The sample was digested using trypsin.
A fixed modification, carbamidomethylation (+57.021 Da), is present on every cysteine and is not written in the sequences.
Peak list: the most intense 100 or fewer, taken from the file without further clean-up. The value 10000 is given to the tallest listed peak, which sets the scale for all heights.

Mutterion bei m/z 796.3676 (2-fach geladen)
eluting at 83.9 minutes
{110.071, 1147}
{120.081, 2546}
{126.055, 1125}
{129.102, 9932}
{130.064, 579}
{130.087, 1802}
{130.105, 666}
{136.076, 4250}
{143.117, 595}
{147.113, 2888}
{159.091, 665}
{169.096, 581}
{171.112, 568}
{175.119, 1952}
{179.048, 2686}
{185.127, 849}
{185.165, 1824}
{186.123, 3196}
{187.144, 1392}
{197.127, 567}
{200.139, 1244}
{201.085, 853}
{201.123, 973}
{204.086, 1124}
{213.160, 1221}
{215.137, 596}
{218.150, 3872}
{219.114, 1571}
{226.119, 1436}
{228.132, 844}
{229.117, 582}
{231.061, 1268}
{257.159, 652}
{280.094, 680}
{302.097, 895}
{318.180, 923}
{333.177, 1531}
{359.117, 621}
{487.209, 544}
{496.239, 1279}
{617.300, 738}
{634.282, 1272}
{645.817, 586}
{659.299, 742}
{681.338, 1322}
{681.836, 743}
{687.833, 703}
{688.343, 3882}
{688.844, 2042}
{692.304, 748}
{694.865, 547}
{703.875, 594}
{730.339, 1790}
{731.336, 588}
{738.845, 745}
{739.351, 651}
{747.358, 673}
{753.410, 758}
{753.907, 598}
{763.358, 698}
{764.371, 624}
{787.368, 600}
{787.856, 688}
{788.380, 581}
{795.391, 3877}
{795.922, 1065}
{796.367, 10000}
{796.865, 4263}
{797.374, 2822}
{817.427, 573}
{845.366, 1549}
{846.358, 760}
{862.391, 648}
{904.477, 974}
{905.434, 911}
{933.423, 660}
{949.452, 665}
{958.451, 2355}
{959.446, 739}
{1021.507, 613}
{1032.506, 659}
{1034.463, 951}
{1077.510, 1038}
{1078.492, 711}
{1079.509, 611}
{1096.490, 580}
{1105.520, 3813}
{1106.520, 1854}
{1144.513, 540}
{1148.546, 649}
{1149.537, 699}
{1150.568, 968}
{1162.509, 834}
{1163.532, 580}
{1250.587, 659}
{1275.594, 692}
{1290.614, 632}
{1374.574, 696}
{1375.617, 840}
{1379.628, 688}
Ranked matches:
  DDAGKFLN(+0.98)AYYDAK	secure, 99%
Molecular formula: C72H102N16O25
Monoisotopic mass: 1590.7202 Da
Intensity explained: 57%
Explained peaks: 796.367 (parent++), 129.102 (y1-H2O), 796.865 (parent++ 13C), 136.076 (immonium Y), 218.150 (y2), 1105.520 (y9), 147.113 (y1), 797.374 (parent++ 13C2), 120.081 (immonium F), 958.451 (y8), 1106.520 (y9 13C), 130.087 (y1-NH3), 730.339 (y6), 845.366 (y7), 333.177 (y3), 681.338 (y12++), 496.239 (y4), 634.282 (b6), 231.061 (b2), 200.139 (y2-H2O), 201.123 (y2-NH3), 905.434 (a9), 302.097 (b3), 738.845 (y13++), 681.836 (y12++ 13C), 659.299 (y5), 959.446 (y8 13C), 617.300 (y10++), 1078.492 (b10-H2O), 1374.574 (b12), 787.856 (parent-NH3++), 747.358 (b7), 130.105 (y1-H2O 13C), 933.423 (b9), 257.159 (int(AGK)), 739.351 (y13++ 13C), 862.391 (b8), 1290.614 (y11), 359.117 (b4), 787.368 (parent-H2O++), 731.336 (y6 13C), 645.817 (y11++), 1096.490 (b10), 487.209 (b5)